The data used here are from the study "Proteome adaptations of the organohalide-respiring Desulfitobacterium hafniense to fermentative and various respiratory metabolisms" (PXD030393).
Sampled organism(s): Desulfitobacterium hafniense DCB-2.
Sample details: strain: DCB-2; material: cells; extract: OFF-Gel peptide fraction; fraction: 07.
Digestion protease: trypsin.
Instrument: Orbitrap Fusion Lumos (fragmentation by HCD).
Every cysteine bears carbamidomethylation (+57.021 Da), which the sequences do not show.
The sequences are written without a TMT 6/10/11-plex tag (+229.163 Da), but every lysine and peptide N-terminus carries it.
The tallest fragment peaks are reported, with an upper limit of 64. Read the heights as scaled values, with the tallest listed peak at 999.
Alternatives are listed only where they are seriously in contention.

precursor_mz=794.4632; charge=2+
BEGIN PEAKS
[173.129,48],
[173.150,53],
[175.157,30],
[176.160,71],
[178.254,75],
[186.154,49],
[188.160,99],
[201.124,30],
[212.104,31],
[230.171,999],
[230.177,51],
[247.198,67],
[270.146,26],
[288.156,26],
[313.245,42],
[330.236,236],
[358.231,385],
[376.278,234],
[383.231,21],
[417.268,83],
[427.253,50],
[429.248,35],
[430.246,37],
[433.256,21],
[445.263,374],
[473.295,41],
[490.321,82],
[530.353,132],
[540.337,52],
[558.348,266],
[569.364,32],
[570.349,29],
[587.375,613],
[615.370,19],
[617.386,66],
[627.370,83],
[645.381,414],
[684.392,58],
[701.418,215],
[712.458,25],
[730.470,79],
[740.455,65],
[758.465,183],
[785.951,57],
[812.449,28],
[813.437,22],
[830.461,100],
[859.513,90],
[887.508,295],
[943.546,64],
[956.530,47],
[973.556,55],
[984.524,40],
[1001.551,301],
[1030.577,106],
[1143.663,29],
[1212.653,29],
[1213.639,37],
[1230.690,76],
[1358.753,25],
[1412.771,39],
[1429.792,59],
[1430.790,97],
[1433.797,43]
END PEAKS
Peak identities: 173.129 = internal SL-CO, 201.124 = internal SL, 212.104 = internal NP, 230.171 = tag ion, 270.146 = internal SLS-H2O, 288.156 = internal SLS, 330.236 = a(1), 358.231 = b(1), 376.278 = y(1), 417.268 = a(2), 427.253 = b(2)-H2O, 445.263 = b(2), 473.295 = y(2)-NH3, 490.321 = y(2), 530.353 = a(3), 540.337 = b(3)-H2O, 558.348 = b(3), 569.364 = y(3)-H2O, 570.349 = y(3)-NH3, 587.375 = y(3), 617.386 = a(4), 627.370 = b(4)-H2O, 645.381 = b(4), 684.392 = y(4)-NH3, 701.418 = y(4), 730.470 = a(5), 740.455 = b(5)-H2O, 758.465 = b(5), 785.951 = precursor-NH3++, 812.449 = y(5)-H2O, 813.437 = y(5)-NH3, 830.461 = y(5), 859.513 = a(6), 887.508 = b(6), 943.546 = y(6), 973.556 = a(7), 984.524 = b(7)-NH3, 1001.551 = b(7), 1030.577 = y(7), 1143.663 = y(8), 1212.653 = b(9), 1230.690 = y(9)
Best candidate: QSLSLENPNK (near certain)
Theoretical neutral mass: 1586.9034 Da
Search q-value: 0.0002
Protein: 5'-nucleotidase SurE (surE, B8FYS8)
Precursor neutral mass: 1586.912 Da